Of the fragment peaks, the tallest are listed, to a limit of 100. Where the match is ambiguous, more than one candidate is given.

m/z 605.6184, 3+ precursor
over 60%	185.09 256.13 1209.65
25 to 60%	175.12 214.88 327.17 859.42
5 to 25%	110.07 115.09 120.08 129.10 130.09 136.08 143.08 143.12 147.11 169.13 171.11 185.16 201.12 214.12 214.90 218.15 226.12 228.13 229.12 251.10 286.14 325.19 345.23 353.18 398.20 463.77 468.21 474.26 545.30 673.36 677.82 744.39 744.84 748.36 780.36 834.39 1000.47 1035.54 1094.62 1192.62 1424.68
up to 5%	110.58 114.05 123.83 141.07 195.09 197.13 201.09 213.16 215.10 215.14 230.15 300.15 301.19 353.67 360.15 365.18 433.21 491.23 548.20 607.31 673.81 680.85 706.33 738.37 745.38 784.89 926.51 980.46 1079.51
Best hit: (ac)-AAAAAAGTREEM(ox)VYM(ox)AK
How sure: 0.99
Formula: C75H123N21O27S2 | Share of listed intensity explained: 39% | Cleavages seen: 9 of 16 | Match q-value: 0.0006 | Neutral mass: 1813.833 Da | Order not shown by the fragments: G7-Y14
Fragment ions:
  114.05 b1
  129.10 y1-H2O
  130.09 y1-NH3
  136.08 immonium Y
  147.11 y1
  185.09 b2
  201.12 y2-NH3
  214.12 internal AAA
  218.15 y2
  228.13 a3
  256.13 b3
  301.19 y3-CH4SO
  327.17 b4
  365.18 y3
  398.20 b5
  673.81 y11++
  744.84 y13++
  748.36 y14-CH4SO++
  780.36 y14++
  1424.68 y13-CH4SO

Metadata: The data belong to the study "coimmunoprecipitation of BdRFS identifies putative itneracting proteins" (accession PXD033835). The specimen is from Brachypodium distachyon. Sample details: material: leaf; health: healthy; extract: co-immunoprecipitation eluate, in-gel trypsin digest. The protease used was trypsin. Spectra were acquired on Q Exactive HF. These are deconvoluted peaks, so an ion of higher charge, the precursor included, can appear at its 1+ m/z.